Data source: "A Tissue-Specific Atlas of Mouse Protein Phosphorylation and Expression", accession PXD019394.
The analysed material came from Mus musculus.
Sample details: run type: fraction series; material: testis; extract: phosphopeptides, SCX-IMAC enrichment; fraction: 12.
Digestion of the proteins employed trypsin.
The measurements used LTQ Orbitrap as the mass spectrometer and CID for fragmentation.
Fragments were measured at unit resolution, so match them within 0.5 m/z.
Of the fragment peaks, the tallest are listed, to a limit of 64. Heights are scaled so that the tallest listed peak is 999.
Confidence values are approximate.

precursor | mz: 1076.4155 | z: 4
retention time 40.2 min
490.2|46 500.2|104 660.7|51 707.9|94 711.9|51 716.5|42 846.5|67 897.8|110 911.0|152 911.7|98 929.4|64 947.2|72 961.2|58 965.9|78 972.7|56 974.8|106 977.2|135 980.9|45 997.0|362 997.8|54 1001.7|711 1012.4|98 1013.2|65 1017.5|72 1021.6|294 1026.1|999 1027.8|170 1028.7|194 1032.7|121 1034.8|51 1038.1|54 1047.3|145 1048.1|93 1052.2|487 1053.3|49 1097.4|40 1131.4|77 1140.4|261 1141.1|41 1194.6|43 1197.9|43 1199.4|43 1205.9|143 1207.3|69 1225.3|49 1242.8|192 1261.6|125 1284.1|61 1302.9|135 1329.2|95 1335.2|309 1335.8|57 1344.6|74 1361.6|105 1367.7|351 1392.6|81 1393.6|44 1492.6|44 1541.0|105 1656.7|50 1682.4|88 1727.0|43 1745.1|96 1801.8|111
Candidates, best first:
#1 MAPPPKEVEEDS[Phospho]EDEEMSEDEDDS[Phospho]S[Phospho]GEEEVVIPQKK: 0.60
#2 MAPPPKEVEEDS[Phospho]EDEEMS[Phospho]EDEDDSS[Phospho]GEEEVVIPQKK: 0.10
The peaks do not settle the modification site.
Observed mass: 4301.633 Da
Peaks accounted for (first sequence):
y(4): 500.2
y(16)(2+): 974.8
y(17)(2+): 1032.7
y(19)(2+): 1140.4
y(20)(2+): 1205.9
y(22)(2+): 1335.2
y(23)(2+): 1392.6
y(25)(2+): 1541.0
y(25)(3+): 1027.8
y(28)(2+): 1727.0
y(34)(3+): 1367.7
b(9)(2+): 490.2
b(17)(2+): 1012.4
b(21)(2+): 1242.8
b(28)(2+): 1682.4
y(15)-18: 1801.8
y(19)-18(2+): 1131.4
y(21)-18(2+): 1261.6
b(16)-98(2+): 897.8
y(32)(3+) or y(33)-98(3+): 1302.9
prec-98(4+): 1052.2